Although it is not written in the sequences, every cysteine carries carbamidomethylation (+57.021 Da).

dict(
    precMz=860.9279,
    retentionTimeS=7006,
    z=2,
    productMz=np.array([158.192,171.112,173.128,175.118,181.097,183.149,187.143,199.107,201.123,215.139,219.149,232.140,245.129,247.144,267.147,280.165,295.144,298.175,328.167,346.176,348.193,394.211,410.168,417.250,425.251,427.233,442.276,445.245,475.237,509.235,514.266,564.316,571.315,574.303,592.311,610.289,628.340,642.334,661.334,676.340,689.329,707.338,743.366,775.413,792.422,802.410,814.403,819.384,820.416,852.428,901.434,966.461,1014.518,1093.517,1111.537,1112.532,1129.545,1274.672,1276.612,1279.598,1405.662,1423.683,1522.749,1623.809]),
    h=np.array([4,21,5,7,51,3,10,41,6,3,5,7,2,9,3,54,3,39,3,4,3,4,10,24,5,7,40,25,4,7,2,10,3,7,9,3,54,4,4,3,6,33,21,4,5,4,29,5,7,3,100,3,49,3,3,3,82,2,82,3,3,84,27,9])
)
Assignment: PTVFFDISADGEPLGR
Probability: 99%
Modifications: none
Calculated monoisotopic mass: 1719.8468 Da
Error: -3.2 ppm
Intensity explained: 94%
Backbone bonds with an ion: 14 of 15
Order not fixed by the main ion series: P13-L14
Peak labels:
901.434,y9+
1423.683,y13+
1276.612,y12+
1129.545,y11+
280.165,b3-H2O+
628.340,y6+
181.097,b2-H2O+
1014.518,y10+
199.107,b2+
442.276,y4+
298.175,b3+
707.338,b6+
814.403,y8+
1522.749,y14+
445.245,b4+
417.250,a4+
171.112,a2+
743.366,y7+
564.316,a5+
410.168,int FFD
247.144,int VF
1623.809,y15+
592.311,b5+
820.416,b7+
232.140,y2+
175.118,y1+
509.235,int VFFD
427.233,b4-H2O+
574.303,b5-H2O+
689.329,b6-H2O+
201.123,int TV
219.149,int VF-CO
425.251,y4-NH3+
792.422,a7+
173.128,int TV-CO
394.211,int VFF
802.410,b7-H2O+
1093.517,b10+
1405.662,y13-H2O+
295.144,int FF
1112.532,y11-H2O+ M+1
267.147,int FF-CO
348.193,int TVF
1111.537,y11-H2O+
571.315,y5+

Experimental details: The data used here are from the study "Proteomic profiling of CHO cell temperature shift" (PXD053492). The specimen is from Cricetulus griseus. Conditions of this sample: strain: CHO-K1 (monoclonal antibody producing); material: cells; medium: SFM-II; treatment: 37 °C (no shift). The sample was digested using trypsin. The instrument in this experiment was Orbitrap Eclipse; ions were fragmented by HCD.